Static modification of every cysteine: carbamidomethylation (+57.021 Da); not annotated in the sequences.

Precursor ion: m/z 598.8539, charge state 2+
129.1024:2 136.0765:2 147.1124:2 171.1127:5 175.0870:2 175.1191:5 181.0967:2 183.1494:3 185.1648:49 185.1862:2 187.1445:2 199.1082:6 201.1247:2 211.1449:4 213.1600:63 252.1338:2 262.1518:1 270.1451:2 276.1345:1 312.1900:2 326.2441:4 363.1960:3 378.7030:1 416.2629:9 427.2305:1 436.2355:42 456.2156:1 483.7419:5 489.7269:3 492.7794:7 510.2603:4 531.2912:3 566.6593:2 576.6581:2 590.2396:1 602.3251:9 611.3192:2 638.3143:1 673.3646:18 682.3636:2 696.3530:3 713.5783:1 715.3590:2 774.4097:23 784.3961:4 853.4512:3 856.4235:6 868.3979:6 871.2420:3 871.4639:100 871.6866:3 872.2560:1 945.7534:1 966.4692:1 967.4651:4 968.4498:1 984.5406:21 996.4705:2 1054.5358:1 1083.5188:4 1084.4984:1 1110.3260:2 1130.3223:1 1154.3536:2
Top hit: IVLPTAADIQR
ID confidence: very strong
Calculated mass: 1195.6925 Da
Cleavages seen: 8 of 10
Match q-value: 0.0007
Observed mass: 1195.693 Da
Order not fixed by the main ion series: I1-V2, I9-Q10
Fragment ions: 175.1191 y1, 416.2629 y3, 531.2912 y4, 602.3251 y5, 673.3646 y6, 774.4097 y7, 871.4639 y8, 436.2355 y8^2, 984.5406 y9, 492.7794 y9^2, 213.1600 b2, 326.2441 b3, 378.7030 y7-H2O^2, 853.4512 y8-H2O, 427.2305 y8-H2O^2, 185.1648 a2, 171.1127 internal-PT-CO, 181.0967 internal-PT-H2O, 183.1494 internal-LP-CO, 199.1082 internal-PT, 211.1449 internal-LP, 252.1338 internal-PTA-H2O, 270.1451 internal-PTA, 312.1900 internal-LPT

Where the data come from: Organisms in this study: Ramazzottius varieornatus and Hypsibius exemplaris. Sample details: material: storage cells; treatment: starved 48 h. Protein cleavage by trypsin. The measurements used Orbitrap Exploris 480 as the mass spectrometer and HCD for fragmentation.